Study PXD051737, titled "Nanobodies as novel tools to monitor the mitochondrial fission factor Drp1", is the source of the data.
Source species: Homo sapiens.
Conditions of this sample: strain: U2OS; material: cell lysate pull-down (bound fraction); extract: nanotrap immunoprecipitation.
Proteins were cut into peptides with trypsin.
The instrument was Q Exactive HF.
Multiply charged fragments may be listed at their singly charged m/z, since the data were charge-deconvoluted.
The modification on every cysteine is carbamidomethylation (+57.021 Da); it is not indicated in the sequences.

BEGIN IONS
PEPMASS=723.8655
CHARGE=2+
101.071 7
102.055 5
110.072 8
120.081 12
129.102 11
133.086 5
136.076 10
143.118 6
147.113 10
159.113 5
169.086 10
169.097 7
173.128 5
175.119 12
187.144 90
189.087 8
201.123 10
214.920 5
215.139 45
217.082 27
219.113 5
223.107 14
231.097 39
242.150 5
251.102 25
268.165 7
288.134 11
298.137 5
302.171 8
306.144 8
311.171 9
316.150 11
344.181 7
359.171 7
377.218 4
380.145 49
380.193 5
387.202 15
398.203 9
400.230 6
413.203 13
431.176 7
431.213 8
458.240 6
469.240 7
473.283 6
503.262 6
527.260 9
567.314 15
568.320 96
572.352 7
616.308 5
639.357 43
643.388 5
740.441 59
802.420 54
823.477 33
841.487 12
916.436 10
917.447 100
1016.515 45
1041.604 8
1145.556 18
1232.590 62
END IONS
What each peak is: 175.119 = y1+; 400.230 = y4+; 568.320 = y6+; 639.357 = y7+; 802.420 = y8+; 917.447 = y9+; 1016.515 = y10+; 1145.556 = y11+; 1232.590 = y12+; 215.139 = b2+; 302.171 = b3+; 431.213 = b4+; 413.203 = b4-H2O+; 187.144 = a2+; 169.097 = int. AP; 173.128 = int. LS-CO; 189.087 = int. SE-CO; 201.123 = int. LS; 217.082 = int. SE; 316.150 = int. SEV; 431.176 = int. SEVD; 102.055 = imm E; 136.076 = imm Y
Rank 1: TLSEVDYAPAGPAR
Confidence: confident
Next best: none close
Modified residues: none
Elemental formula: C63H99N17O22
Source protein: Phosphatidylinositol 3,4,5-trisphosphate 5-phosphatase 2 (INPPL1, O15357)
Position in protein: 1129-1142
Measured neutral mass: 1445.716 Da
Order taken from the database: T1-L2, P9-A10, G11-A13